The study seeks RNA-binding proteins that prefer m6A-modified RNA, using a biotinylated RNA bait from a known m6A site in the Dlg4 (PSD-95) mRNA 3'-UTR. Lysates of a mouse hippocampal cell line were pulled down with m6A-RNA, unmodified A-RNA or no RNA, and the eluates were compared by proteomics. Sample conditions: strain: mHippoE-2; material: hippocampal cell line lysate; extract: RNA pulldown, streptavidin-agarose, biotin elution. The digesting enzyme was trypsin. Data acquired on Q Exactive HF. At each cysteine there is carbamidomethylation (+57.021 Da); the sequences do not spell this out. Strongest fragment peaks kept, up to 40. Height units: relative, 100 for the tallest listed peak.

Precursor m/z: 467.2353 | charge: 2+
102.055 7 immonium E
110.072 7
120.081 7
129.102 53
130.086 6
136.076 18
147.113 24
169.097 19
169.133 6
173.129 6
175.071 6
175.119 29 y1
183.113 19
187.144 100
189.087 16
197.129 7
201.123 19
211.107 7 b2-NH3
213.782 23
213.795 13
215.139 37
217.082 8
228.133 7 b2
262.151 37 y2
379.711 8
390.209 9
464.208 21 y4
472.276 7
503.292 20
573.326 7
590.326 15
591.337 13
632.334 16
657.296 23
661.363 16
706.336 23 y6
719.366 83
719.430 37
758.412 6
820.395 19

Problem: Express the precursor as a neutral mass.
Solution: Multiplying (m/z − 1.00728) by 2 gives a neutral mass of 932.456 Da.

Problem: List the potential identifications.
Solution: INELSDSR [very high, 98%]

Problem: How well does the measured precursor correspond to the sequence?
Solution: The calculated m/z equals 467.2354; accordingly, the error equals -0.3 ppm.

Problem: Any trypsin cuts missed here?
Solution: Missed sites: 0.

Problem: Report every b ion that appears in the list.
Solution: b2.

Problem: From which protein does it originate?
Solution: Centromere-associated protein E (Cenpe, Q6RT24), residues 658 to 665.